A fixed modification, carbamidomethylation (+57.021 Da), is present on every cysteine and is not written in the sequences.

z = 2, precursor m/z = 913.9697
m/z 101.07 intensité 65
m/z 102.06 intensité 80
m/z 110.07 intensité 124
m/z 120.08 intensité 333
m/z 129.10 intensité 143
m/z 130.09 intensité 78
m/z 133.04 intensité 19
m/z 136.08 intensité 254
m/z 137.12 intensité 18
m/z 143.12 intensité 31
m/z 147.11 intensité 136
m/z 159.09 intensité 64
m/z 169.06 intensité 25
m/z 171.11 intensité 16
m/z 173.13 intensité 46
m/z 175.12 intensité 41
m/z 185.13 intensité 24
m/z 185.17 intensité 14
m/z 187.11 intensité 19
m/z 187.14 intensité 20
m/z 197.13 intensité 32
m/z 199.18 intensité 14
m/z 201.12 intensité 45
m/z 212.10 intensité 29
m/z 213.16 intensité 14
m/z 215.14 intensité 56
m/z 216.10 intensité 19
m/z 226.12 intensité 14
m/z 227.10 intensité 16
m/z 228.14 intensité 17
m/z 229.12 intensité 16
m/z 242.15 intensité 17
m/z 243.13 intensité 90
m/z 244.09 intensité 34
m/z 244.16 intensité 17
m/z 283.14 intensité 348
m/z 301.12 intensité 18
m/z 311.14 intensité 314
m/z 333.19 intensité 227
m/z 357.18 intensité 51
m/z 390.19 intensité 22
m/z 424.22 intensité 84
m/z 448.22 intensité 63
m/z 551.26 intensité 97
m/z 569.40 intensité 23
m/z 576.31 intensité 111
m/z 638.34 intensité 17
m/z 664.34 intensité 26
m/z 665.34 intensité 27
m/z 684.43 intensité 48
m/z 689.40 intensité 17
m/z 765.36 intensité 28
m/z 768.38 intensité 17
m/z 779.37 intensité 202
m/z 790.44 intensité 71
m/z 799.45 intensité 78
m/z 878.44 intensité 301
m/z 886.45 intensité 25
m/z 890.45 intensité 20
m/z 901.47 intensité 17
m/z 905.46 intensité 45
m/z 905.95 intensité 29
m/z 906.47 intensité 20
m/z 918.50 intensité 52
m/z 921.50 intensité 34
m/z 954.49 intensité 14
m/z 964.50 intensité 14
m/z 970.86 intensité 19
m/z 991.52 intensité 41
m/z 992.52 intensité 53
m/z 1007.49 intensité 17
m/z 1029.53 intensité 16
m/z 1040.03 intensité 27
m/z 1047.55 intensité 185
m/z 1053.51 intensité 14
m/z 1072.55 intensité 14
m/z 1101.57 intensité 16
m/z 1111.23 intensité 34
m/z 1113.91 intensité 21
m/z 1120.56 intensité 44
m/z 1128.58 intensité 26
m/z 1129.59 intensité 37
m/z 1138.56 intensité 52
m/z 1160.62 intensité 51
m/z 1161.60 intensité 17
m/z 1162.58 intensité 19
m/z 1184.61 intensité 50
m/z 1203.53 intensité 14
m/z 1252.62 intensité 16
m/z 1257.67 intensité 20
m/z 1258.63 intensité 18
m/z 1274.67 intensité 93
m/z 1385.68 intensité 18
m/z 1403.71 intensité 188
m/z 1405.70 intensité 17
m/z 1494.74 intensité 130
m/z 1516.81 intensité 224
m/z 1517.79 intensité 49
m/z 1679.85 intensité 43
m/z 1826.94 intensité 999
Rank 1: FYLENLEQTIKDWK (secure, 99%)
Modifications: none | Molecular formula: C86H127N19O25 | Calculated mass: 1825.9251 Da | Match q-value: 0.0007 | Taxon: Gallus gallus
Interpreted peaks: 147.11 y1+ | 333.19 y2+ | 448.22 y3+ | 576.31 y4+ | 689.40 y5+ | 790.44 y6+ | 918.50 y7+ | 1047.55 y8+ | 1160.62 y9+ | 1274.67 y10+ | 1403.71 y11+ | 1516.81 y12+ | 1679.85 y13+ | 311.14 b2+ | 424.22 b3+ | 1494.74 b12+ | 129.10 y1-H2O+ | 130.09 y1-NH3+ | 901.47 y7-NH3+ | 1029.53 y8-H2O+ | 1257.67 y10-NH3+ | 283.14 a2+ | 905.46 precursor-NH3++ | 1826.94 precursor+ | 187.14 internal TI-CO | 197.13 internal TI-H2O | 215.14 internal TI | 216.10 internal EN-CO | 228.14 internal NL | 243.13 internal LE | 244.09 internal EN | 357.18 internal LEN | 101.07 immonium Q | 102.06 immonium E | 120.08 immonium F | 136.08 immonium Y | 159.09 immonium W

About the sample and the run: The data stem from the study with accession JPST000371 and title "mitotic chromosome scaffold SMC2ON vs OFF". The biological source of the sample is Gallus gallus. Recorded for this sample: material: mitotic chromosome scaffold; silac mix: SMC2 on versus SMC2 off. Digestion: trypsin. Acquired on LTQ Orbitrap Velos.